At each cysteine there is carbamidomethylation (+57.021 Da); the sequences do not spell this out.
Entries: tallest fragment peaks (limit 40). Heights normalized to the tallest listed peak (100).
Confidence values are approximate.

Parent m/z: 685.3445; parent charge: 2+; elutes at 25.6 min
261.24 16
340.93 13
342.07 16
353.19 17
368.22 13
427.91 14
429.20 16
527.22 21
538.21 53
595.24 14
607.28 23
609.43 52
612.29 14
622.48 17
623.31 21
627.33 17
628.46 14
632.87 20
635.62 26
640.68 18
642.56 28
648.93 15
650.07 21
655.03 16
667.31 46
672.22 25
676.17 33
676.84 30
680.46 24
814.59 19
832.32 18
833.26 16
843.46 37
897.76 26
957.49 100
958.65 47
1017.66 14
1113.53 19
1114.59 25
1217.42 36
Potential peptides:
#1 AGQGVNYAAGQAEK[Label:13C(6)] - high
Modified residues: a heavy SILAC label on K14
Mass error: +1.1 ppm
Cleavages seen: 9 of 13
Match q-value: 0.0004
Source protein: Suprabasin (Sbsn, Q8CIT9)
Residues whose order the peaks leave open: G2-Q3, G4-V5, G10-Q11, A12-E13
Annotation: 340.93 is y7^2+, 353.19 is y3, 527.22 is b6, 538.21 is y5, 609.43 is y6, 650.07 is y13^2+, 672.22 is b7-H2O, 676.17 is prec-H2O^2+, 680.46 is y7, 832.32 is b9, 843.46 is y8, 957.49 is y9, 958.65 is y9 13C, 1017.66 is b11, 1113.53 is y11, 1217.42 is b13

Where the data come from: Sampled organism(s): Mus musculus. Sample conditions: treatment: pulsed SILAC heavy lysine diet. The proteins underwent trypsin digestion. Frag. method: CID. MS2 resolution: low (0.5 m/z tolerance).